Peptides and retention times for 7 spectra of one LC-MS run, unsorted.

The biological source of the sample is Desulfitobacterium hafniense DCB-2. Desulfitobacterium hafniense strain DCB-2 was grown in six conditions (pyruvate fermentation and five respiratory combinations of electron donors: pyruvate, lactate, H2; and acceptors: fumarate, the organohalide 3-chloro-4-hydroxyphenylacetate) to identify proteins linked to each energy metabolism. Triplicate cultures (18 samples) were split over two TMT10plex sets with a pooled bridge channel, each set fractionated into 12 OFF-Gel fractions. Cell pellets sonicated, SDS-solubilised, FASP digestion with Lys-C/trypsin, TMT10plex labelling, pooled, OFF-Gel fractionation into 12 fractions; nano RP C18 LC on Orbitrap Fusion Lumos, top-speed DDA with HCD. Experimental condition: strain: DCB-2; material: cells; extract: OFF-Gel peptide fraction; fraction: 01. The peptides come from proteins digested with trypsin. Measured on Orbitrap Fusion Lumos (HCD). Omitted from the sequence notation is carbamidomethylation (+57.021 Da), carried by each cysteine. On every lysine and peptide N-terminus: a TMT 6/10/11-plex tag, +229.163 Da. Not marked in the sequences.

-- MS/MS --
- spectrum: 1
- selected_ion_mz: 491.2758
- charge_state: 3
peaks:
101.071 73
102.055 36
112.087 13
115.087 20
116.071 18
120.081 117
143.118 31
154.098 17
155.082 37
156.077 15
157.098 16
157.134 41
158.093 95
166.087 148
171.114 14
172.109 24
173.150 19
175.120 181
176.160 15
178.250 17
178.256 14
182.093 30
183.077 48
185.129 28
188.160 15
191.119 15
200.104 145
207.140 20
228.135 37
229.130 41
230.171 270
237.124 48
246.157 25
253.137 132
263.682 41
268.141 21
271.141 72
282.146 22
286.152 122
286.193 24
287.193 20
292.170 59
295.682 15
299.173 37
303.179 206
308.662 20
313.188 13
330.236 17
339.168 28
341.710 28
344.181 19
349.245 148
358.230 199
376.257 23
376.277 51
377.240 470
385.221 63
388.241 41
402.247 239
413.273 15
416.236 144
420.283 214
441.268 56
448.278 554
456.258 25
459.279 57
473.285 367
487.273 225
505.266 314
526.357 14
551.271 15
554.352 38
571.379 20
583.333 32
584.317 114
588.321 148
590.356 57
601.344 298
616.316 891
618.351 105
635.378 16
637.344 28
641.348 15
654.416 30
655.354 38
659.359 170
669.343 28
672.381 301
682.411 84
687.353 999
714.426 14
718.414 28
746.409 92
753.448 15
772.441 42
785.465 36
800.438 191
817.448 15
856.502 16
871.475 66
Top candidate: GEAEALAQAVGAR
P(correct): 99%
Peak annotations:
ion	m/z
b5	687.353
b4	616.316
y5	473.285
y7	672.381
y6	601.344
intact tag	230.171
y4	402.247
b3	487.273
y3	303.179
b6	800.438
y1	175.120
a5	659.359
a4	588.321
int. AQ	200.104
b2	416.236
y3-NH3	286.152
y6-NH3	584.317
y1-NH3	158.093
imm. Q	101.071
int. AQA	271.141
b7	871.475
y4-NH3	385.221
a3	459.279
a6	772.441
a2	388.241
int. AL-CO	157.134
y2-NH3	229.130
y7-NH3	655.354
int. AVG	228.135
int. QAV	299.173
y8	785.465
imm. E	102.055
int. AV-CO	143.118
b5-H2O	669.343
int. AL	185.129
y5-NH3	456.258
y2	246.157
int. AQ-CO	172.109
b1	287.193
int. VG	157.098
y9	856.502
int. AV	171.114
int. LAQ	313.188
imm. R-NH3	112.087
tR = 81.3 min

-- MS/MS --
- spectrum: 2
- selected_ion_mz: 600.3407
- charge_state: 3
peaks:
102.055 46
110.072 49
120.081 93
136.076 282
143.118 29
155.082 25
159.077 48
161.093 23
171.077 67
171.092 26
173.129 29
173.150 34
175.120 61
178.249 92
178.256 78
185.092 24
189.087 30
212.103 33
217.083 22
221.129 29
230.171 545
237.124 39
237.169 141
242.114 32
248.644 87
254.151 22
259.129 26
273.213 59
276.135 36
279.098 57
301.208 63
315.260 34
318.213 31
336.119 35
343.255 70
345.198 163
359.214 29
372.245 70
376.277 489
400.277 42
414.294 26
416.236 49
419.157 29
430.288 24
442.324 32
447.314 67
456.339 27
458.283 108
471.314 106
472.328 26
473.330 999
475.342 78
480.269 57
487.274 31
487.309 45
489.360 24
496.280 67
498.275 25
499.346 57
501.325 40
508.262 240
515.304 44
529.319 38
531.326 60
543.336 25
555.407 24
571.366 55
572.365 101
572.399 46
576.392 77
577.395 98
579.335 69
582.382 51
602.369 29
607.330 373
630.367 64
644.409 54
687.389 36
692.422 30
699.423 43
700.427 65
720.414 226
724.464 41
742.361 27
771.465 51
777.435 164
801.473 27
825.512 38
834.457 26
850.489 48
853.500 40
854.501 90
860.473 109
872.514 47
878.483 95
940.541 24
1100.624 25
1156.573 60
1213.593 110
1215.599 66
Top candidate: DYVLGTYDGIPK
P(correct): 99%
Peak annotations:
ion	m/z
y2	473.330
intact tag	230.171
y1	376.277
b3	607.330
imm. Y	136.076
b2	508.262
b4	720.414
b5	777.435
b1	345.198
y2²⁺	237.169
b9	1213.593
b6-H2O	860.473
b6	878.483
a3	579.335
b8	1156.573
int. YD	279.098
a2	480.269
int. GT	159.077
a6	850.489
int. YDG	336.119
a4	692.422
tR = 94.4 min

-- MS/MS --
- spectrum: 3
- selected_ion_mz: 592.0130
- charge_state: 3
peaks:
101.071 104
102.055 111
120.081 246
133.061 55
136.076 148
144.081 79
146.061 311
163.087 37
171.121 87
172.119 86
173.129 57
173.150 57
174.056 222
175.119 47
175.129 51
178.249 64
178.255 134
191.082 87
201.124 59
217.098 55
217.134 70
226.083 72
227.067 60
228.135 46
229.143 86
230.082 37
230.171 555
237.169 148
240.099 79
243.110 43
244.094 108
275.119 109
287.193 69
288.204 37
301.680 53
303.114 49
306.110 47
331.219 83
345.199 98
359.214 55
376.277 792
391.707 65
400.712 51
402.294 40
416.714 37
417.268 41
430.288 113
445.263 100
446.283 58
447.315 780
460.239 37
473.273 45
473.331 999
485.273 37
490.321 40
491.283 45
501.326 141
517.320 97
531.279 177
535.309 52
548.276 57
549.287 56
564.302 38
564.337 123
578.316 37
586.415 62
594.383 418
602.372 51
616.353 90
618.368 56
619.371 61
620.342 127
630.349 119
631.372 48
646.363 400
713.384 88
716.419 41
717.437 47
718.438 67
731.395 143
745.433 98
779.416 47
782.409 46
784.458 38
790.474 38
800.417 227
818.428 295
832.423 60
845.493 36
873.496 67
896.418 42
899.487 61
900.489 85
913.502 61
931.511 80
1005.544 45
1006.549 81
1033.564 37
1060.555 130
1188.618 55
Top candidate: DWVTSLEQLPK
P(correct): 99%
Peak annotations:
ion	m/z
y2	473.331
y1	376.277
intact tag	230.171
b5	818.428
b5-H2O	800.417
b2	531.279
y2²⁺	237.169
b4	731.395
b7	1060.555
y8-NH3²⁺	564.337
b3	630.349
imm. E	102.055
imm. Q	101.071
b1	345.199
b4-H2O	713.384
b6	931.511
y3	586.415
b6-H2O	913.502
b8	1188.618
tR = 108.0 min

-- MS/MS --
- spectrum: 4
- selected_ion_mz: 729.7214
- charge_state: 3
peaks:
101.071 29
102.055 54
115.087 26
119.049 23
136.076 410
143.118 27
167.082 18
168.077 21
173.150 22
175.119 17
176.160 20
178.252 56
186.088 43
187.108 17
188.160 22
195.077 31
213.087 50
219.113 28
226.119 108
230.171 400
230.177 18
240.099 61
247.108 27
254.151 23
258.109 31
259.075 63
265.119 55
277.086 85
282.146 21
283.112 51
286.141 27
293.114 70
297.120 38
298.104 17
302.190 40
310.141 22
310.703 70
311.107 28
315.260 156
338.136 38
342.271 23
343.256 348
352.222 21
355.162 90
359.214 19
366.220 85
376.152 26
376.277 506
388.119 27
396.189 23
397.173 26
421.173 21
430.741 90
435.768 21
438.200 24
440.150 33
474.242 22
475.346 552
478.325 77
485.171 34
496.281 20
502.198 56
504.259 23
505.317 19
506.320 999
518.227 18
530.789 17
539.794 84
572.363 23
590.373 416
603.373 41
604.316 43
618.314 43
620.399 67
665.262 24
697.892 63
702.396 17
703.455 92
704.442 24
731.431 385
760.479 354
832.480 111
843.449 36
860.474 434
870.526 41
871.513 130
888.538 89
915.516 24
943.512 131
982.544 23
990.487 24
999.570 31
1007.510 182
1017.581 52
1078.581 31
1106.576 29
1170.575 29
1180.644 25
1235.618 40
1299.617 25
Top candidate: IYPQEM(ox)YEQGLDVK
P(correct): 99%
Peak annotations:
ion	m/z
b2	506.320
y2	475.346
y1	376.277
b5	860.474
y3	590.373
imm. Y	136.076
intact tag	230.171
b4	731.431
y5	760.479
b1	343.256
b6	1007.510
a1	315.260
b6-CH4SO	943.512
y6-NH3	871.513
a5	832.480
int. PQ	226.119
y4	703.455
int. PQE	355.162
y6	888.538
int. EM(ox)	277.086
a2	478.325
int. YE	293.114
int. EM(ox)-H2O	259.075
int. QE-H2O	240.099
int. PQEM(ox)	502.198
int. YE-CO	265.119
imm. E	102.055
y7	1017.581
int. M(ox)Y-CO	283.112
int. QG	186.088
y6-H2O	870.526
b3	603.373
b8-CH4SO	1235.618
b5-NH3	843.449
int. EM(ox)Y	440.150
y7-H2O	999.570
int. QE	258.109
b7-CH4SO	1106.576
imm. Q	101.071
b7	1170.575
int. M(ox)Y	311.107
int. GLD	286.141
b8	1299.617
y8	1180.644
b6-NH3	990.487
int. PQEM(ox)Y	665.262
y3-H2O	572.363
y6-H2O²⁺	435.768
int. YEQ	421.173
int. YPQE	518.227
tR = 88.4 min

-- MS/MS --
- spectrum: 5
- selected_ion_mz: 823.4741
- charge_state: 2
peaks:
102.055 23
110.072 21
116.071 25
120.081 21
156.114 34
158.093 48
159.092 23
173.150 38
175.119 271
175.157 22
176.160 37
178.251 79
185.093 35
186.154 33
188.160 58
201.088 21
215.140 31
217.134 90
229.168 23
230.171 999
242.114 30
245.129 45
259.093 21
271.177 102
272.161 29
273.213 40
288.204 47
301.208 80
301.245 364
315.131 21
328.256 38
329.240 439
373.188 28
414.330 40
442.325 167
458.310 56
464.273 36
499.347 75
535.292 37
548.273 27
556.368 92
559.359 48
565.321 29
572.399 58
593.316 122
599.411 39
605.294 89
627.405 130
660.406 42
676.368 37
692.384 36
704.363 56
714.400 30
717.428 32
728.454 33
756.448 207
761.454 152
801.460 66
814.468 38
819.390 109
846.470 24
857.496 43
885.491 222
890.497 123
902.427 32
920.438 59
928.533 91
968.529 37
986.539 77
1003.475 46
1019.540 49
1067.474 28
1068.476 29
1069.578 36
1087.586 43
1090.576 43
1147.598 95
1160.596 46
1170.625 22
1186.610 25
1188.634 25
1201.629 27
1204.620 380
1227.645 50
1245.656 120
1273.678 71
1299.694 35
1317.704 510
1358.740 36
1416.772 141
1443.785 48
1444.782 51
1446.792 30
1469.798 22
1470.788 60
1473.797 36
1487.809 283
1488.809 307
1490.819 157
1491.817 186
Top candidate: VLGGAEETTTGILR
P(correct): 99%
Peak annotations:
ion	m/z
intact tag	230.171
y13	1317.704
b1	329.240
y12	1204.620
a1	301.245
y1	175.119
b7	885.491
b6	756.448
b2	442.325
y7	761.454
b5	627.405
y8	890.497
b11	1245.656
y2-NH3	271.177
y11	1147.598
b4	556.368
b8	986.539
b3	499.347
y4	458.310
b11-H2O	1227.645
y9	1019.540
y1-NH3	158.093
y5	559.359
y2	288.204
a7	857.496
b9	1087.586
y10	1090.576
y6	660.406
a2	414.330
a5	599.411
p-H2O²⁺	814.468
b8-H2O	968.529
b12	1358.740
b9-H2O	1069.578
y13-H2O	1299.694
a6	728.454
int. TGI	272.161
b10	1188.634
y12-H2O	1186.610
imm. E	102.055
b10-H2O	1170.625
int. GGAE	315.131
int. AE	201.088
int. EE	259.093
tR = 87.8 min

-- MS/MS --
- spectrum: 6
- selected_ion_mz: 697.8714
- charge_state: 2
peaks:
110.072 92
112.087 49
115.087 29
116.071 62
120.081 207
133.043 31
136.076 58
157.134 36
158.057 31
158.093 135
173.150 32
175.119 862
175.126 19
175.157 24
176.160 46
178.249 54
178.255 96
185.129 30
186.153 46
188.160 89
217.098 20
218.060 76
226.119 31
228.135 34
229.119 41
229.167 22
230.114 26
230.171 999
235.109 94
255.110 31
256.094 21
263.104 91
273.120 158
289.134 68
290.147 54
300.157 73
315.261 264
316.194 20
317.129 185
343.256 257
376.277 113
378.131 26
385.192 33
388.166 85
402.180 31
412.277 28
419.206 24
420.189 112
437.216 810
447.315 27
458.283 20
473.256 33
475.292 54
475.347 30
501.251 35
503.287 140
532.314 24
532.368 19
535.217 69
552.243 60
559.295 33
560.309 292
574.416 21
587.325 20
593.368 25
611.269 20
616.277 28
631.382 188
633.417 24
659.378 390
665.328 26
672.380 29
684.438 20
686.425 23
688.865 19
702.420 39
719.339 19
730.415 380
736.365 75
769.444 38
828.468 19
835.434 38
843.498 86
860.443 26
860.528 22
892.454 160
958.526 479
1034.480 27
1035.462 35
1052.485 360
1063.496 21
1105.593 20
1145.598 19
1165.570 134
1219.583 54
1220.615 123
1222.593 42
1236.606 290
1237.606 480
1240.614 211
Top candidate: ICGVALDFDR
P(correct): 99%
Peak annotations:
ion	m/z
intact tag	230.171
y1	175.119
y3	437.216
b7	958.526
b4	659.378
b5	730.415
y9	1052.485
b3	560.309
a1	315.261
b1	343.256
imm. F	120.081
a4	631.382
int. CGV	317.129
y8	892.454
y2-NH3	273.120
b2	503.287
y1-NH3	158.093
b9	1220.615
y3-NH3	420.189
int. DF-CO	235.109
int. DF	263.104
b6	843.498
int. CGVA	388.166
int. CG	218.060
y6	736.365
int. ALD	300.157
y4-NH3	535.217
y4	552.243
a2	475.292
y2	290.147
imm. R-NH3	112.087
int. LD	229.119
a5	702.420
y7	835.434
int. AL-CO	157.134
y9-NH3	1035.462
int. GVA	228.135
imm. C(cam)	133.043
int. AL	185.129
y9-H2O	1034.480
y5	665.328
int. DFD	378.131
y3-H2O	419.206
a3	532.314
b8	1105.593
p-H2O²⁺	688.865
y6-NH3	719.339
tR = 94.4 min

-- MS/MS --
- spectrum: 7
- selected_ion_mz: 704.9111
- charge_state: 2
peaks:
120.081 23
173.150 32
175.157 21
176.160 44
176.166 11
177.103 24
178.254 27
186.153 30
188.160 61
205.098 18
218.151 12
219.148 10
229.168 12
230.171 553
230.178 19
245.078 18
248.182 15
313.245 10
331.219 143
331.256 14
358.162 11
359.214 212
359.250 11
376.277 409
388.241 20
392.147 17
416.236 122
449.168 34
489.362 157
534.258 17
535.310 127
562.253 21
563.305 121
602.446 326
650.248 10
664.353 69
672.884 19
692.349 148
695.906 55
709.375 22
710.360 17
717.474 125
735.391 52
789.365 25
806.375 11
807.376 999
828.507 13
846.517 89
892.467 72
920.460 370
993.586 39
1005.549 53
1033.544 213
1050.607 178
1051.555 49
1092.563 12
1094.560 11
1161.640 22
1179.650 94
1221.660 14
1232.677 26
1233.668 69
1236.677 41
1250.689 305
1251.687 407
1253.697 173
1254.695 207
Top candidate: EGFEDLIK
P(correct): 99%
Peak annotations:
ion	m/z
b5	807.376
intact tag	230.171
y1	376.277
b6	920.460
y3	602.446
b7	1033.544
b1	359.214
y7	1050.607
y2	489.362
b4	692.349
a1	331.219
a3	535.310
y4	717.474
b2	416.236
b3	563.305
y5	846.517
a6	892.467
a4	664.353
p-H2O²⁺	695.906
a7	1005.549
y6	993.586
int. GFED	449.168
b5-H2O	789.365
int. GF-CO	177.103
imm. F	120.081
a2	388.241
int. GF	205.098
int. ED	245.078
int. FED	392.147
y5-H2O	828.507
y1-NH3	359.250
int. EDL	358.162
tR = 95.0 min